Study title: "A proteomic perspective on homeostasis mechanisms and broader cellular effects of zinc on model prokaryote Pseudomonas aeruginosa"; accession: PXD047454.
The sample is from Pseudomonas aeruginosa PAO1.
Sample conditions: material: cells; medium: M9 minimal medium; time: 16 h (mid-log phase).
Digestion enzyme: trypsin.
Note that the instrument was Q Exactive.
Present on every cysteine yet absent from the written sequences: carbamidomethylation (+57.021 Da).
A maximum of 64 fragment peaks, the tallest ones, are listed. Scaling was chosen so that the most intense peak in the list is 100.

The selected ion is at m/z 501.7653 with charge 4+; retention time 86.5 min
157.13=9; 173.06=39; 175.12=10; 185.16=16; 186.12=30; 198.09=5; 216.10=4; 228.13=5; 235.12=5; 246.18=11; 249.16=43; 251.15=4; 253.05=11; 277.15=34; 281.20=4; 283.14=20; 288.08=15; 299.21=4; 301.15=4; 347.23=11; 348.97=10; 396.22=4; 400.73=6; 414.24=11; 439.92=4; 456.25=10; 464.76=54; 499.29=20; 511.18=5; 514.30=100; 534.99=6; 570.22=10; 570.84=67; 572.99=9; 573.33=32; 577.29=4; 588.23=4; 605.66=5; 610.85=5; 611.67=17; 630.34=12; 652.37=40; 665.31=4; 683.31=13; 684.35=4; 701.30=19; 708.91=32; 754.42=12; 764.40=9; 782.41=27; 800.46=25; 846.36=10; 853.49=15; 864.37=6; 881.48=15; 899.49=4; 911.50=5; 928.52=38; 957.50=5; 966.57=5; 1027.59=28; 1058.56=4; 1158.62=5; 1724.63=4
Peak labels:
m/z 514.30: y9(2+)
m/z 570.84: y10(2+)
m/z 464.76: y8(2+)
m/z 249.16: int. LY-28
m/z 652.37: y11(2+)
m/z 173.06: b2
m/z 928.52: y8
m/z 277.15: int. LY
m/z 573.33: y5
m/z 708.91: y12(2+)
m/z 186.12: int. GK
m/z 1027.59: y9
m/z 800.46: y7
m/z 701.30: b7
m/z 288.08: b3
m/z 630.34: y17(3+)
m/z 347.23: y3
m/z 246.18: y2
m/z 414.24: int. DGKL
m/z 456.25: y8-17(2+)
m/z 846.36: b8-18
m/z 570.22: b6-18
m/z 572.99: y15(3+)
m/z 400.73: y7(2+)
m/z 864.37: b8
m/z 911.50: y8-17
m/z 228.13: int. VQ
m/z 588.23: b6
m/z 299.21: int. GKL
m/z 301.15: int. DGK
Peptide: DGDDGKLYIVQARPETVK
Probability correct: 99%
PTMs: none; Bond coverage: 12 of 17; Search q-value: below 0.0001; Residues whose order the peaks leave open: D4-K6, A12-R13, P14-E15, V17-K18